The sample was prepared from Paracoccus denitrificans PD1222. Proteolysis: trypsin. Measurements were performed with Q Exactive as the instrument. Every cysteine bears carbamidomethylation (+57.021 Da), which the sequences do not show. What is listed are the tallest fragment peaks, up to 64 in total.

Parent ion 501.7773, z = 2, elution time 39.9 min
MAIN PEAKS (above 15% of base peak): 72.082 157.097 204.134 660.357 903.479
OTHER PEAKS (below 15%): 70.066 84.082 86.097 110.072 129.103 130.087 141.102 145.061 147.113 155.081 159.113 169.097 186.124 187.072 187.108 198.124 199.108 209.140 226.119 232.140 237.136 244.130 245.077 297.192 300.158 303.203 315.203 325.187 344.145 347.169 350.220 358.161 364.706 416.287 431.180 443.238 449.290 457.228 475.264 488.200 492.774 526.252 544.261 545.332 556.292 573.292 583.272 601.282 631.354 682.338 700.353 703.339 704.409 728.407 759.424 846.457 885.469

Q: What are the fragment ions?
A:
| m/z | ion |
|---|---|
| 72.082 | imm. V |
| 157.097 | b2 |
| 903.479 | y9 |
| 660.357 | y6 |
| 204.134 | y2 |
| 303.203 | y3 |
| 129.103 | a2 |
| 846.457 | y8 |
| 358.161 | int. DEL |
| 244.130 | b3 |
| 226.119 | b3-18 |
| 416.287 | y4 |
| 86.097 | imm. L/I |
| 545.332 | y5 |
| 759.424 | y7 |
| 187.108 | y2-17 |
| 245.077 | int. DE |
| 147.113 | y1 |
| 84.082 | imm. K-17 |
| 885.469 | y9-18 |
| 457.228 | int. VDEL |
| 682.338 | b7-18 |
| 443.238 | y9-18^2+ |
| 186.124 | y2-18 |
| 431.180 | int. SVDE |
| 344.145 | int. VDE |
| 325.187 | b4-18 |
| 145.061 | int. GS |
| 700.353 | b7 |
| 130.087 | y1-17 |
| 492.774 | precursor-18^2+ |

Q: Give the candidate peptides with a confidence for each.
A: VGSVDELVGK
Confidence in the match: almost certain
Close rivals: none in contention
Likely also present: HVIVTPGAPGVNVSR, 3+, precursor 501.62. Ions: b2 237.136, b3 350.220, b4 449.290, y4 475.264, y6 631.354, b7 704.409, y7 728.407